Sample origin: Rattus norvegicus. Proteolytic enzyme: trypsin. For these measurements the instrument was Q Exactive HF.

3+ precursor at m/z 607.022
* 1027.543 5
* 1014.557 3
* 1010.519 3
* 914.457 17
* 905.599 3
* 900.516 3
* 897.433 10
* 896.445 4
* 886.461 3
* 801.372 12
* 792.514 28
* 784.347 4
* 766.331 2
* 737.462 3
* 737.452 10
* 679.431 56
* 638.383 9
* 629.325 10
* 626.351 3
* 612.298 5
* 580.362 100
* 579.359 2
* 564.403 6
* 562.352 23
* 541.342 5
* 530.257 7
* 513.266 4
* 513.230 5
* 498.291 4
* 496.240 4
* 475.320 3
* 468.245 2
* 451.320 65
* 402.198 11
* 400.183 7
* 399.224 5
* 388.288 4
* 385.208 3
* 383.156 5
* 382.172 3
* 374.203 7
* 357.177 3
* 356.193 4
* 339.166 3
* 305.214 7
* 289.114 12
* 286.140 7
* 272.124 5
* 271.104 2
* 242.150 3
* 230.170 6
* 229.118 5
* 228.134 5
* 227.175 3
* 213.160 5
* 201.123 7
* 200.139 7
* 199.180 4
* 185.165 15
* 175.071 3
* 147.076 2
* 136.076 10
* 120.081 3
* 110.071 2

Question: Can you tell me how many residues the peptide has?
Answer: It has 14 residues.

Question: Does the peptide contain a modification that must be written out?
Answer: Yes (a TMTpro tag on K14).

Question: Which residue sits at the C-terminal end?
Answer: Lysine, written K.

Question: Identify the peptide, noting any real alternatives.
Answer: SSNIQVGDLILVEK(tmtpro)
ID confidence: confident, 99%

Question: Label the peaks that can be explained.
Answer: 451.320 is y1 | 580.362 is y2 | 679.431 is y3 | 792.514 is y4 | 905.599 is y5 | 175.071 is b2 | 289.114 is b3 | 402.198 is b4 | 530.257 is b5 | 629.325 is b6 | 801.372 is b8 | 914.457 is b9 | 1027.543 is b10 | 562.352 is y2-H2O | 271.104 is b3-H2O | 513.230 is b5-NH3 | 612.298 is b6-NH3 | 784.347 is b8-NH3 | 896.445 is b9-H2O | 897.433 is b9-NH3 | 1010.519 is b10-NH3 | 147.076 is a2 | 374.203 is a4 | 886.461 is a9 | 185.165 is internal LV-CO | 199.180 is internal LI-CO | 200.139 is internal NI-CO | 201.123 is internal DL-CO | 213.160 is internal LV | 227.175 is internal LI | 228.134 is internal NI | 229.118 is internal DL | 242.150 is internal IQ | 272.124 is internal VGD | 286.140 is internal GDL | 356.193 is internal NIQ | 385.208 is internal VGDL | 399.224 is internal GDLI | 400.183 is internal QVGD | 305.214 is whole tag

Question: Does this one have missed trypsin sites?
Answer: Missed sites: 0.

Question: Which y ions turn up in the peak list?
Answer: y1, y2, y3, y4 and y5.